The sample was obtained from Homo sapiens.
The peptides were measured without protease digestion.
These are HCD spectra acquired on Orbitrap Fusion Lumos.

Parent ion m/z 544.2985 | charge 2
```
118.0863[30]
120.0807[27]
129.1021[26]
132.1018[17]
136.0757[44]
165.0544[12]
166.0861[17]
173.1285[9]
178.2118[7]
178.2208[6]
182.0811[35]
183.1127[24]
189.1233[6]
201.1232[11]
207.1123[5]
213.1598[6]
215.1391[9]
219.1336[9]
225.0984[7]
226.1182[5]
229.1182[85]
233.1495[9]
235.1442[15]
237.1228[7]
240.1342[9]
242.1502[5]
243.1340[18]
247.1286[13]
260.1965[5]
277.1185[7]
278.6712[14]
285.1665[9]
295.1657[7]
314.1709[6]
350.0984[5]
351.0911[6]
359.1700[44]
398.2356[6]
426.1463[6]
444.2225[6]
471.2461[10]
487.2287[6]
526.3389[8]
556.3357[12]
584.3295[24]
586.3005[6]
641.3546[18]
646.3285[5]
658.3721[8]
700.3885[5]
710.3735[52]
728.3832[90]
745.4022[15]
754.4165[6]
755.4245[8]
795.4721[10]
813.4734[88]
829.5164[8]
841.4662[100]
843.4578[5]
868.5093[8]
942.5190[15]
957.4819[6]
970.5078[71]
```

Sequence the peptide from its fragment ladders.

For the precursor at m/z 544.2985 in charge state 2+, the neutral mass is 1086.582 Da.

For the b series, read from the N-terminus and start from a proton (1.007):
b2 285.1665: +284.1592 = a gap (could be Q + R, in either order)
b3 471.2461: +186.0796 = W
b4 584.3295: +113.0834 = L/I
b5 641.3546: +57.0251 = G
b6 728.3832: +87.0286 = S
b7 841.4662: +113.0830 = L/I
b8 970.5078: +129.0416 = E
From: last b ion; to: whole peptide (MH+ - H2O); difference: 99.07 = V

That gives [284.1592 Da]WLGSLEV; these steps do not settle the rest. L = Leu or Ile.

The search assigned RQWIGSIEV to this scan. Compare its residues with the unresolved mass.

RQ weighs 284.160, for the gap of 284.1592.
The peptide's calculated mass is 1086.582 Da.

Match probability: 0.99
Matched peaks: {"y1+ +V": 118.09, "y2+ +E": 247.13, "b2+ +RQ": 285.17, "b3+ +W": 471.25, "b4+ +I": 584.33, "b5+ +G": 641.35, "b6+ +S": 728.38, "b7+ +I": 841.47, "b8+ +E": 970.51, "y2-H2O+": 229.12, "b6-H2O+": 710.37, "a4+": 556.34, "a6+": 700.39, "a7+": 813.47, "a8+": 942.52, "int. SI-CO": 173.13, "int. SI-H2O": 183.11, "int. SI": 201.12, "int. IE-CO": 215.14, "int. IE": 243.13, "int. WIGS": 444.22}